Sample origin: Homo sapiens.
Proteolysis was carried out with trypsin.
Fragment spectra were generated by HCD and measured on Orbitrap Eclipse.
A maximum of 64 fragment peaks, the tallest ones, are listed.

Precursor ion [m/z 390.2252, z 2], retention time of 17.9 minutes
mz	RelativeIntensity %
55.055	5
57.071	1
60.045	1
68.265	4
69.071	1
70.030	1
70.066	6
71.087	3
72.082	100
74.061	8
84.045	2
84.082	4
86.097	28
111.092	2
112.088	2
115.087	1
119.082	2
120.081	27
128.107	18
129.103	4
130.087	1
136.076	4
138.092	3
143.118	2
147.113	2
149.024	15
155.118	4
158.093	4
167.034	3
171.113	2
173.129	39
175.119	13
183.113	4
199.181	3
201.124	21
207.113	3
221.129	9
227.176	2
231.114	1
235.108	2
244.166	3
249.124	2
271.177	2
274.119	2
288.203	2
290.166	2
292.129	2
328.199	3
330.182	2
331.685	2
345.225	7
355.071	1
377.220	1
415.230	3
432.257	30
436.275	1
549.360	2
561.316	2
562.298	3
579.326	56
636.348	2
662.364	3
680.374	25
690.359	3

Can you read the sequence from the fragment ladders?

The neutral mass calculated from the precursor m/z 390.2252 and charge 2+ is 778.436 Da.

y ladder, starting at 19.018 for water plus a proton, read from the C-terminus:
y1 175.119: +156.101 = R
y2 288.203: +113.084 = L/I
y3 345.225: +57.022 = G
y4 432.257: +87.032 = S
y5 579.326: +147.069 = F
y6 680.374: +101.048 = T
Spacing between the final y ion and MH+: 99.07 = V

The sequence assigned to this spectrum is VTFSGLR, and its computed mass is 778.434 Da. These steps cannot tell L from I.

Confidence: confident
What each peak is:
175.119,y1+
288.203,y2+
345.225,y3+
432.257,y4+
579.326,y5+
290.166,y5++
680.374,y6+
201.124,b2+
158.093,y1-NH3+
271.177,y2-NH3+
328.199,y3-NH3+
415.230,y4-NH3+
561.316,y5-H2O+
562.298,y5-NH3+
662.364,y6-H2O+
331.685,y6-H2O++
183.113,b2-H2O+
330.182,b3-H2O+
173.129,a2+
143.118,int(GL-CO)
171.113,int(GL)
207.113,int(FS-CO)
221.129,int(TF-CO)
231.114,int(TF-H2O)
235.108,int(FS)
249.124,int(TF)
274.119,int(FSG-H2O)
292.129,int(FSG)
60.045,immonium S
72.082,immonium V
74.061,immonium T
86.097,immonium L/I
112.088,immonium R-NH3
120.081,immonium F